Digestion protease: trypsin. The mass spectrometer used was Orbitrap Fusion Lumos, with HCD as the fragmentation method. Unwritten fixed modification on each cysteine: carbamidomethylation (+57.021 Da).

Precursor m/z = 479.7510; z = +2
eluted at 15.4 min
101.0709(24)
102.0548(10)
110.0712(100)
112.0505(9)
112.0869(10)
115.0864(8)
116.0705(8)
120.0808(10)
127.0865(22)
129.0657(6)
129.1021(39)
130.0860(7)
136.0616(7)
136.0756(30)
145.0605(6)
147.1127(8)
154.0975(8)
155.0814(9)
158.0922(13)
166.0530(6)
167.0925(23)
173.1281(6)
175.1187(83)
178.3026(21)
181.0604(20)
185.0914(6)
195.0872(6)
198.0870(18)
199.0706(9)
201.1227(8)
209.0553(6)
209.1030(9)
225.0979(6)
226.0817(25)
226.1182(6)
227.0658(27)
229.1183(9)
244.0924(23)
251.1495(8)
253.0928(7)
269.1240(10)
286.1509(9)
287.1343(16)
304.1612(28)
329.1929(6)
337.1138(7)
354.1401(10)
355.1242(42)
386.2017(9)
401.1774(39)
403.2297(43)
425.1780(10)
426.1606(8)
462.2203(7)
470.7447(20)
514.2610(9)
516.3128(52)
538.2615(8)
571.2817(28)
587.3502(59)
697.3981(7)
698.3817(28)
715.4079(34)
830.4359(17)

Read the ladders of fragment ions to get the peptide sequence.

With m/z 479.7510 and charge 2+, the precursor has a neutral mass of 957.487 Da.

We read the y series from the C-terminus, starting from water plus a proton (19.018):
y1 175.1187: +156.1009 = R
y2 304.1612: +129.0425 = E
y3 403.2297: +99.0685 = V
y4 516.3128: +113.0831 = L/I
y5 587.3502: +71.0374 = A
y6 715.4079: +128.0577 = Q
y7 830.4359: +115.0280 = D
Last y ion to whole peptide (MH+): 128.06 = Q

The spectrum matches QDQALVER, whose calculated mass is 957.488 Da. These steps cannot tell L from I.

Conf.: very high, 99%
Annotation: a1 101.0709 | imm. E 102.0548 | imm. R-17 112.0869 | y1-17 158.0922 | y1 175.1187 | internal VE-28 201.1227 | b2-18 226.0817 | b2-17 227.0658 | internal VE 229.1183 | b2 244.0924 | y2-18 286.1509 | y2-17 287.1343 | y2 304.1612 | b3-18 354.1401 | b3-17 355.1242 | y3-17 386.2017 | y3 403.2297 | b4-18 425.1780 | b4-17 426.1606 | p-18^2+ 470.7447 | y4 516.3128 | b5-18 538.2615 | y5 587.3502 | y6-18 697.3981 | y6-17 698.3817 | y6 715.4079 | y7 830.4359